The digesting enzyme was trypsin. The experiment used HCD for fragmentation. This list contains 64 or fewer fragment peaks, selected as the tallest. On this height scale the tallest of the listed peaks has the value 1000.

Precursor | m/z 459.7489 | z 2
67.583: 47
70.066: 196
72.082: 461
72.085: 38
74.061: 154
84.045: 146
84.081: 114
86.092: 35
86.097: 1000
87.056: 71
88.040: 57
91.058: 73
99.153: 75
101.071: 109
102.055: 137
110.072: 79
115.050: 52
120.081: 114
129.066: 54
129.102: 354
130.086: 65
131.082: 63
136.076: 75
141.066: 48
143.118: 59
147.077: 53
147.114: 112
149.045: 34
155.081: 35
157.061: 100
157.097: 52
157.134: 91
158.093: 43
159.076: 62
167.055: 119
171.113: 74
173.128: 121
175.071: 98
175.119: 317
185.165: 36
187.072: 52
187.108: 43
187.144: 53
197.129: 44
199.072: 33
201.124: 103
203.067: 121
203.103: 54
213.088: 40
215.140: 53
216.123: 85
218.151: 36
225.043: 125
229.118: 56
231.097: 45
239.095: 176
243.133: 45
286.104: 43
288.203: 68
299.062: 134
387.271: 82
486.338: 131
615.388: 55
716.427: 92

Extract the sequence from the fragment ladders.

Precursor m/z = 459.7489, charge = 2+, neutral mass = 917.483 Da.

The y-ion series, read from the C-terminus, with a start of 19.018 (water plus a proton):
y1 175.119: +156.101 = R
y2 288.203: +113.084 = L/I
y3 387.271: +99.068 = V
y4 486.338: +99.067 = V
y5 615.388: +129.050 = E
y6 716.427: +101.039 = T
Subtracting the last y ion from MH+: 202.06 = a gap that could be A + M, or C + V, or D + S

The steps fix <202.06>TEVVLR, where a mass stands for residues that they leave open. Any L could be I.

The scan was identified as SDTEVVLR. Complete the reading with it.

202.06 = SD (calculated 202.059)
Calculated mass 917.482 Da; observed 917.483 Da.

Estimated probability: 99%
Ion assignments:
175.12,y1
288.20,y2
387.27,y3
486.34,y4
615.39,y5
716.43,y6
203.07,b2
158.09,y1-NH3
286.10,b3-H2O
175.07,a2
72.08,immonium V
74.06,immonium T
84.05,immonium E-H2O
86.10,immonium L/I
88.04,immonium D
102.06,immonium E